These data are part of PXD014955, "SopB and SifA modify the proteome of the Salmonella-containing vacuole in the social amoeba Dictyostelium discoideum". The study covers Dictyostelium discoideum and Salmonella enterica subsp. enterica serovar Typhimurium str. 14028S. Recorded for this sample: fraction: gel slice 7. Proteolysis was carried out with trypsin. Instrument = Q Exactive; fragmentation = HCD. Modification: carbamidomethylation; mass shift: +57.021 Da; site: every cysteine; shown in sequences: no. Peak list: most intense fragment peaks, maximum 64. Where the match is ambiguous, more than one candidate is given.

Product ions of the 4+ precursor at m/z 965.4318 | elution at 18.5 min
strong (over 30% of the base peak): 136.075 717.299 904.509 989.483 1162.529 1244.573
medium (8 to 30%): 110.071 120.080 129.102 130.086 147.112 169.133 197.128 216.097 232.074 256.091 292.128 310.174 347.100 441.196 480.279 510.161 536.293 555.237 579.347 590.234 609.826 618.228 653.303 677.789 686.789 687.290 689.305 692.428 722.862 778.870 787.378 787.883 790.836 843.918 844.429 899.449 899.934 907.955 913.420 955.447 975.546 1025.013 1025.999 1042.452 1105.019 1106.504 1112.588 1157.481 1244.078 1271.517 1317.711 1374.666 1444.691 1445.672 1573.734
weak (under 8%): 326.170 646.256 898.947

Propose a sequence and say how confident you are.
ADFM[+15.9949]HVPVEDNTYDCAYQIEATCHAPDLVGLYK
Confidence: 99%
Lower-ranked matches: nothing close

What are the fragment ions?
y1 +K: 147.112
y2 +Y: 310.174
y4 +GL: 480.279
y5 +V: 579.347
y6 +L: 692.428
y8 +PD: 904.509
y9 +A: 975.546
y10 +H: 1112.588
y13²⁺ +ATC: 722.862
y14²⁺ +E: 787.378
y15²⁺ +I: 843.918
y16²⁺ +Q: 907.955
y17²⁺ +Y: 989.483
y18²⁺ +A: 1025.013
y19²⁺ +C: 1105.019
y20²⁺ +D: 1162.529
y21²⁺ +Y: 1244.078
b5: 618.228
b6 +V: 717.299
b8 +PV: 913.420
b9 +E: 1042.452
b10 +D: 1157.481
b11 +N: 1271.517
b12²⁺ +T: 686.789
y1-H2O: 129.102
y1-NH3: 130.086
y14-NH3²⁺: 778.870
y16-H2O²⁺: 898.947
y16-NH3²⁺: 899.449
b6-CH4SO: 653.303
b12-H2O²⁺: 677.789
a5: 590.234
a6: 689.305
int(VP-CO): 169.133
int(VP): 197.128
int(NT): 216.097
int(CA): 232.074
int(YQ): 292.128
int(PVE): 326.170
int(DCA): 347.100
int(PVED): 441.196
int(YDCA): 510.161
int(PVEDN): 555.237
imm. H: 110.071
imm. F: 120.080
imm. Y: 136.075
b12²⁺+i: 687.290
y14²⁺+i: 787.883
y21²⁺+i: 1244.573

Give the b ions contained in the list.
b5, b6, b8, b9, b10, b11 and b12.

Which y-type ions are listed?
y1, y2, y4, y5, y6, y8, y9, y10, y13, y14, y15, y16, y17, y18, y19, y20 and y21.

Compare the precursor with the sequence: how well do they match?
The calculated value is m/z 965.4326, and the resulting error is -0.8 ppm.

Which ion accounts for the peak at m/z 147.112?
For m/z 147.112, the assignment is y1: the last residue (K), charge 1+.